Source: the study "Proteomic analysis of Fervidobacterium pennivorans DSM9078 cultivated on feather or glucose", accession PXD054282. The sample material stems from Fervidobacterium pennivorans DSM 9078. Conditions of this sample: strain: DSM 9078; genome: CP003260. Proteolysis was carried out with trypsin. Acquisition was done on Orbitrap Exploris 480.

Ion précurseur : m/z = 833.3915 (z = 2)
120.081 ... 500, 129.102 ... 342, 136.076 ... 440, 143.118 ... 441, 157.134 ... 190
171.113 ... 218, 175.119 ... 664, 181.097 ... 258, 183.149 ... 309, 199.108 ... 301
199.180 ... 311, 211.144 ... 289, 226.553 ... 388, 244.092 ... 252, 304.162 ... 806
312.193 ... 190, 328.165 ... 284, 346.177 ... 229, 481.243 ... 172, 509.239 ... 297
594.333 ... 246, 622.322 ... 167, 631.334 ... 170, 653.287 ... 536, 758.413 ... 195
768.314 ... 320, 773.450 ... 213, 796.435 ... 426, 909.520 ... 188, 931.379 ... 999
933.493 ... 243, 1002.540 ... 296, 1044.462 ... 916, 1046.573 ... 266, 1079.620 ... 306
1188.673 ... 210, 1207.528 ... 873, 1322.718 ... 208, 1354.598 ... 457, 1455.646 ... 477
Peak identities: 120.081 [immonium F]; 136.076 [immonium Y]; 171.113 [internal PT-CO]; 175.119 [y(1)+]; 181.097 [internal PT-H2O]; 183.149 [a(2)+]; 199.108 [internal PT]; 211.144 [b(2)+]; 304.162 [y(2)+]; 312.193 [b(3)+]; 328.165 [internal PTF-H2O]; 346.177 [internal PTF]; 509.239 [internal PTFY]; 622.322 [b(5)+]; 653.287 [y(5)+]; 768.314 [y(6)+]; 931.379 [y(7)+]; 1044.462 [y(8)+]; 1207.528 [y(9)+]; 1354.598 [y(10)+]; 1455.646 [y(11)+]
Ranked matches:
1. LPTFYIYDAYDER	99%
PTMs: none
Elemental formula: C79H108N16O24
Calculated mass: 1664.7722 Da
Mass error: -2.3 ppm
Explained intensity: 65%
Bond coverage: 9 of 12
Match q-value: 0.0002
Source protein: Mismatch repair ATPase (MutS family) (Ferpe_0544, H9UAY9)
Protein's organism: Fervidobacterium pennivorans
Precursor neutral mass: 1664.768 Da
Stretches of unproven order: L1-P2, A9-D11